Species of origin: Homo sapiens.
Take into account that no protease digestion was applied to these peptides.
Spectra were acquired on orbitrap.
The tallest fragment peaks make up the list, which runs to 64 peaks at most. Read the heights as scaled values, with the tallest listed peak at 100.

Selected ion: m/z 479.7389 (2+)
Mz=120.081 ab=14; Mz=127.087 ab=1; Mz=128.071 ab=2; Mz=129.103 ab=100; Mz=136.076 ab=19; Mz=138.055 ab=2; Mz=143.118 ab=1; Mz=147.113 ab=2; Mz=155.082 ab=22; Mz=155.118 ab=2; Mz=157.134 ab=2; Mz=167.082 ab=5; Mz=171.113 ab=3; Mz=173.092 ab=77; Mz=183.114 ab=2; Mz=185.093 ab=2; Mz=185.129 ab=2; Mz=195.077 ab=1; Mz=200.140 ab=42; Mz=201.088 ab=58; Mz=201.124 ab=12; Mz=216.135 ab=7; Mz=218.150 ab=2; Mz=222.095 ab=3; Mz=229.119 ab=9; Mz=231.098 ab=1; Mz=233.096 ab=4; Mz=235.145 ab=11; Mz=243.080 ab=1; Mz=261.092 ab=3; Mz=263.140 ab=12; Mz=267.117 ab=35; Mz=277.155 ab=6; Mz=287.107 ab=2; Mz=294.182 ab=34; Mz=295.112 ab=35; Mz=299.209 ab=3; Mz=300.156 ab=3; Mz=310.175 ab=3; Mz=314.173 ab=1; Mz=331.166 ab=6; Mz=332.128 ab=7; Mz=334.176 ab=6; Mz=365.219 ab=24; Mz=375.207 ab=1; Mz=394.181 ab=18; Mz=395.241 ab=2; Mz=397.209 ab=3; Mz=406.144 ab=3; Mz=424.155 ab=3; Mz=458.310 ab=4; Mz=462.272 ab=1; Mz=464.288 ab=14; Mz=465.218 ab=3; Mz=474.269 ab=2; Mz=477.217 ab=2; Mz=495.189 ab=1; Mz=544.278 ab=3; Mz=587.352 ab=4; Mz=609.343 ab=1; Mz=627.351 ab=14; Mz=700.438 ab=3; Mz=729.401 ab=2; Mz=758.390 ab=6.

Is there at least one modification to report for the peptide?
Negative.

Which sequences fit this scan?
AEMYVAKF
Estimated probability: 99%

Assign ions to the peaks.
imm F 120.08; imm Y 136.08; int VA-CO 143.12; int VA 171.11; a2 173.09; int AK 200.14; b2 201.09; int EM-CO 233.10; int YV-CO 235.15; int EM-H2O 243.08; int EM 261.09; int YV 263.14; int MY-CO 267.12; y2-NH3 277.16; y2 294.18; int MY 295.11; int VAK 299.21; b3 332.13; int YVA 334.18; y3 365.22; int MYV 394.18; int EMY-H2O 406.14; int EMY 424.16; int YVAK 462.27; y4 464.29; int MYVA 465.22; b4 495.19; y5 627.35; y6 758.39

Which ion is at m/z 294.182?
m/z 294.182: y2, the last 2 residues (KF), charge 1+.